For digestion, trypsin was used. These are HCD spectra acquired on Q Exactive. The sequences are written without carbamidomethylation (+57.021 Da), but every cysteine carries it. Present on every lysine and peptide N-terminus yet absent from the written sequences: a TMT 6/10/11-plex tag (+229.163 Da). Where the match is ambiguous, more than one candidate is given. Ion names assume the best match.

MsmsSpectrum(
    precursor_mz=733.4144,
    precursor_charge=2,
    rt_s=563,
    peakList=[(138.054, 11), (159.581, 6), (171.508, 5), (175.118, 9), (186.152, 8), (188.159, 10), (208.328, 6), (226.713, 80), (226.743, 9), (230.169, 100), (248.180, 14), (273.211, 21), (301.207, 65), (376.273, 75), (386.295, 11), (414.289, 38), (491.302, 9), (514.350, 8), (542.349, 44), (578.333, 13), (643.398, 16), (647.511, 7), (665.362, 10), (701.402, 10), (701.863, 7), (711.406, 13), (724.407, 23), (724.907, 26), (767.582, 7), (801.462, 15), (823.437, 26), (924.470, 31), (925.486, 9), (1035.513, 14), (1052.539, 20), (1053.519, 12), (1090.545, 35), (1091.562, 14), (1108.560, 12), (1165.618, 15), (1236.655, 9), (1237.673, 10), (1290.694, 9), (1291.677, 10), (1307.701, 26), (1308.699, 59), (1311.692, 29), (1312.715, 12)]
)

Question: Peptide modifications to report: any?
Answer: No reportable modification.

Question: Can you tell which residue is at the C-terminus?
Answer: Lysine (K).

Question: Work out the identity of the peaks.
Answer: intact tag = 230.169, a1 = 273.211, b1 = 301.207, y1 = 376.273, a2 = 386.295, b2 = 414.289, y2 = 491.302, a3 = 514.350, b3 = 542.349, y3 = 578.333, b4 = 643.398, y4 = 665.362, precursor-H2O++ = 724.407, precursor-NH3++ = 724.907, b6 = 801.462, y6 = 823.437, y7 = 924.470, y7 iso1 = 925.486, y8-NH3 = 1035.513, y8 = 1052.539, b9 = 1090.545, b9 iso1 = 1091.562, y9 = 1165.618

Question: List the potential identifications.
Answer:
1) ALQTGTSSDK: 99%

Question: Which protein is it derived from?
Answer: Beta carbonic anhydrase 1, chloroplastic (BCA1, P27140), residues 114 to 123; the same sequence is also encoded elsewhere (other genes: 2).

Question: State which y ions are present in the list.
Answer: y1, y2, y3, y4, y6, y7, y8 and y9.